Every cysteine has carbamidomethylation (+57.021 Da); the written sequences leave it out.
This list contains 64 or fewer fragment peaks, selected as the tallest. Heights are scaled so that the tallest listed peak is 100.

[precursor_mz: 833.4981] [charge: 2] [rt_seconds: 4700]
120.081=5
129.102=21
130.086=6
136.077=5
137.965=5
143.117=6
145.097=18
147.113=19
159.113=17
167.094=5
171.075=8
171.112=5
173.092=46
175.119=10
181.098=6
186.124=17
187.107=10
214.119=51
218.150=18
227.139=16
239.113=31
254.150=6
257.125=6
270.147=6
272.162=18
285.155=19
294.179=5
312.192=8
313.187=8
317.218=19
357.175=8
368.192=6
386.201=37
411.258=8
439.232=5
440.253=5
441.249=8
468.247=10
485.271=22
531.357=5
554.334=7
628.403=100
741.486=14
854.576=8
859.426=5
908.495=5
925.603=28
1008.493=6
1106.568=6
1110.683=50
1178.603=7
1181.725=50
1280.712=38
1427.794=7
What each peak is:
y(1)	147.113
y(2)	218.150
y(3)	317.218
y(6)	628.403
y(7)	741.486
y(8)	854.576
y(9)	925.603
y(11)	1110.683
y(12)	1181.725
b(2)	173.092
b(3)	272.162
b(4)	386.201
b(5)	485.271
y(1)-18	129.102
y(1)-17	130.086
b(3)-18	254.150
b(4)-18	368.192
b(5)-17	468.247
a(2)	145.097
internal AV-28	143.117
internal AV	171.112
internal VN-28	186.124
internal VN	214.119
internal AGQ	257.125
internal AVN	285.155
internal IPT-18	294.179
internal IPT	312.192
internal VNV	313.187
internal PTIV	411.258
Best candidate: TAVNVAGQALIPTIVAK
ID confidence: very high
Mods: none
Formula: C75H132N20O22
Observed mass: 1664.982 Da

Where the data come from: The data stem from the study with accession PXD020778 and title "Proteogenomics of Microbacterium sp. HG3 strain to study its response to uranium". Sample organism: Microbacterium sp. Experimental condition: strain: HG3. For digestion, trypsin was used. MS instrument: Q Exactive HF.